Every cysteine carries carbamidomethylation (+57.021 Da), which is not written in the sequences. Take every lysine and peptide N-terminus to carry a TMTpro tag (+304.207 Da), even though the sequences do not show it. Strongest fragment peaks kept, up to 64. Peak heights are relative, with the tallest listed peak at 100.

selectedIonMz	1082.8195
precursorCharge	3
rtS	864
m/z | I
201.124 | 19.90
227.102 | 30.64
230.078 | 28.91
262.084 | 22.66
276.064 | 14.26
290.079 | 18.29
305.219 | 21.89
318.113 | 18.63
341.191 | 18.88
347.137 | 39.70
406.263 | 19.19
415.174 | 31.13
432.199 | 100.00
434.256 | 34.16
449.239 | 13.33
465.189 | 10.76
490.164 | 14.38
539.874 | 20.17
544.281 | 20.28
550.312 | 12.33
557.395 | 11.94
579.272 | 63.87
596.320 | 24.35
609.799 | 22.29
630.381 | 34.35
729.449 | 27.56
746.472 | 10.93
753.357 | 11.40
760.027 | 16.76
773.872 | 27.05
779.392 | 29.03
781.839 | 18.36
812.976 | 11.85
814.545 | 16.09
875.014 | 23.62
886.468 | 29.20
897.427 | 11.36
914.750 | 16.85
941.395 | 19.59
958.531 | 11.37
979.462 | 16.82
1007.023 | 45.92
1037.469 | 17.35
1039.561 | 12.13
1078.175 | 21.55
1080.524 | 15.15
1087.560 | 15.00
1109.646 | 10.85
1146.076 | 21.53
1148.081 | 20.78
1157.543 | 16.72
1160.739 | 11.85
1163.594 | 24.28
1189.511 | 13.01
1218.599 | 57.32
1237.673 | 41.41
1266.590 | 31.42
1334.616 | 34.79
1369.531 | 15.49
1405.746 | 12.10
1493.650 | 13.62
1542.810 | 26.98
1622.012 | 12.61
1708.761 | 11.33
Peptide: EPVVNDEMCDVCEVWTAESLFPCR
Confidence: firm
Alternatives: none in contention
Chemical formula: C132[13C]7H213N33[15N]2O46S4
Error: -2.9 ppm
Explained intensity: 35%
Bonds covered: 13 of 23
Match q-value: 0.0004
From protein: PHD finger protein 24 (PHF24, Q9UPV7)
Taxon: Homo sapiens
Residues whose order the peaks leave open: P2-V3, N5-D6, C9-D10, V11-V14, A17-E18, S19-L20, P22-R24
Marked peaks: 432.199 is y3, 579.272 is y4, 779.392 is y6, 979.462 is y8, 1080.524 is y9, 1266.590 is y10, 434.256 is b1, 630.381 is b3, 729.449 is b4, 958.531 is b6, 1087.560 is b7, 1218.599 is b8, 1493.650 is b10, 415.174 is y3-NH3, 406.263 is a1, 490.164 is int(NDEM)

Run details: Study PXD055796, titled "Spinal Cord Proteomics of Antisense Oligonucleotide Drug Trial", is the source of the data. Sample organism: Homo sapiens. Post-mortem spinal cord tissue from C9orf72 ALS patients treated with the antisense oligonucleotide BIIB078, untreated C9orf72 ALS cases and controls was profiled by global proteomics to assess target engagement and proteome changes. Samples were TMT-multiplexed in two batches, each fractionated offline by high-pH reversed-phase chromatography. Sample conditions: run type: fraction series; material: spinal cord tissue; extract: high-pH reversed-phase peptide fraction; fraction: 56. Peptides were produced with trypsin as the protease. The peptide ions were fragmented by HCD; the mass spectrometer was Orbitrap Astral.